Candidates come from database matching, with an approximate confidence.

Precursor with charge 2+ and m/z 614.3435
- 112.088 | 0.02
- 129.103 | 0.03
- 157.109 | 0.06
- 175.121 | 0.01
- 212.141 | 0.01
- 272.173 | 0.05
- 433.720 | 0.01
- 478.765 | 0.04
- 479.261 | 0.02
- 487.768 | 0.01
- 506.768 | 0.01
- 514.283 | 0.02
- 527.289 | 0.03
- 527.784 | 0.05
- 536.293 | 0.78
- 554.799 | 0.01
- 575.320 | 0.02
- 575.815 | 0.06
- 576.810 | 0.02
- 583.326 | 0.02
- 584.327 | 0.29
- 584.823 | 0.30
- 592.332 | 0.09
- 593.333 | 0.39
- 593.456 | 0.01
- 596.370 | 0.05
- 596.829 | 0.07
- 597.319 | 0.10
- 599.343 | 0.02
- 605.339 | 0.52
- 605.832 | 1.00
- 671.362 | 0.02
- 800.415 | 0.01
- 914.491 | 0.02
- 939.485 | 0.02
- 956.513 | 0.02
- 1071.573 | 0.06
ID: RPQMSTVRPR
Conf.: very high, 99%
Modifications: none
Molecular formula: C50H90N20O14S
Monoisotopic mass: 1226.6666 Da
Mass error: +4.8 ppm
Bonds covered: 5 of 9
From protein: Electron transfer flavoprotein subunit alpha (DEACI_2542, A0A8S0WGG4)
Residues: 258-267
Protein's organism: Acididesulfobacillus acetoxydans
Measured neutral mass: 1226.672 Da
Order taken from the database: Q3-V7
Identified fragments: 605.832 = p-NH3++, 536.293 = y(9)++, 605.339 = p-H2O++, 157.109 = y(1)-H2O, 1071.573 = y(9), 527.784 = y(9)-NH3++, 272.173 = y(2), 478.765 = b(8)++, 527.289 = b(9)++, 956.513 = b(8), 939.485 = b(8)-NH3, 112.088 = R-NH3 immonium, 479.261 = y(8)-NH3++, 487.768 = y(8)++, 175.121 = y(1), 800.415 = b(7)

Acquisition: Sample organism: Acididesulfobacillus acetoxydans. Experimental condition: strain: DSM 29876; material: cells; medium: anoxic basal medium with glycerol and yeast extract; time: mid-exponential phase; treatment: sulfate as electron acceptor (20 mM sulfate). The peptides result from digestion with trypsin. Which instrument and fragmentation? Orbitrap Exploris 480 and HCD.